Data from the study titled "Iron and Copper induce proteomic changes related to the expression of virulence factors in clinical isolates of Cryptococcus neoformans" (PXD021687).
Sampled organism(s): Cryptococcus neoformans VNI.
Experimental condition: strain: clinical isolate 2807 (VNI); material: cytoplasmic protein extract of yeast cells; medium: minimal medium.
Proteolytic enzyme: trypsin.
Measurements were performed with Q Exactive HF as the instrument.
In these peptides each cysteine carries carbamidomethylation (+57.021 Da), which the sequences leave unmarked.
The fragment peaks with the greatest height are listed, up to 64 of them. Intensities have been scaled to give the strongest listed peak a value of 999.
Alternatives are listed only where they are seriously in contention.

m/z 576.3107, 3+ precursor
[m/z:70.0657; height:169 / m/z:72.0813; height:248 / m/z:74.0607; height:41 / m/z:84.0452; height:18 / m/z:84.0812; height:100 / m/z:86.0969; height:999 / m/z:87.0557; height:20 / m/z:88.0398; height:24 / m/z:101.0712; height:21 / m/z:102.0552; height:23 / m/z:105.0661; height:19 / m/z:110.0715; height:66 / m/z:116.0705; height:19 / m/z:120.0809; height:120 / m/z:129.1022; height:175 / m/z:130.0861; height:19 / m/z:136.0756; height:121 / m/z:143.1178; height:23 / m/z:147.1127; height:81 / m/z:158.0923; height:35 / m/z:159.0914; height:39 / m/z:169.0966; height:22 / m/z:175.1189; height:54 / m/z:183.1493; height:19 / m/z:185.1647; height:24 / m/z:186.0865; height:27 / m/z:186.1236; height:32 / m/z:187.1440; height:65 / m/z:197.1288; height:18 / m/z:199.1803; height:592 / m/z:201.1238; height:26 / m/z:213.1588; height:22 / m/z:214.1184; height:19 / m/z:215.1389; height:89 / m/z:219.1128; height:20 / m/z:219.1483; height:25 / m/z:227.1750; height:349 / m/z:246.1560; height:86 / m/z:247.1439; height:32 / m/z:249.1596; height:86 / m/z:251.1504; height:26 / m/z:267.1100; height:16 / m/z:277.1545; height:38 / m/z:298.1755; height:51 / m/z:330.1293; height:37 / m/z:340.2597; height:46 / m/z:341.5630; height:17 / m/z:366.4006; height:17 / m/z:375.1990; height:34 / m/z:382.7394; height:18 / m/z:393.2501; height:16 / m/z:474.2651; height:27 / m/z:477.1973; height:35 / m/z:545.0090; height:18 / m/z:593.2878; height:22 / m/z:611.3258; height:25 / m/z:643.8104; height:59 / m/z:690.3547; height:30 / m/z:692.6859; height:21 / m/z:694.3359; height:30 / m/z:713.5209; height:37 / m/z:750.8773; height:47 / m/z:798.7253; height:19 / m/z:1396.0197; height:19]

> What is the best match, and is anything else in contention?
{"IILTTSAGIMDHVEAR": "firm"}

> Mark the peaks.
72.0813 → imm V
74.0607 → imm T
84.0452 → imm E-H2O
86.0969 → imm L/I
88.0398 → imm D
102.0552 → imm E
110.0715 → imm H
158.0923 → y1-NH3
175.1189 → y1
187.1440 → int(LT-CO)
197.1288 → int(LT-H2O)
199.1803 → a2
215.1389 → int(LT)
227.1750 → b2
246.1560 → y2
340.2597 → b3
375.1990 → y3
474.2651 → y4
593.2878 → y11++
611.3258 → y5
643.8104 → y12++
694.3359 → y13++
750.8773 → y14++

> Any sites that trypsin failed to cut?
No site was missed.

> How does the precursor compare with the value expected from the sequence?
The theoretical m/z is 576.3101, which gives an error of +1.1 ppm.

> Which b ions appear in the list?
b2 and b3.

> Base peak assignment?
Peak m/z 86.0969 -> imm L/I: the immonium ion of leucine or isoleucine.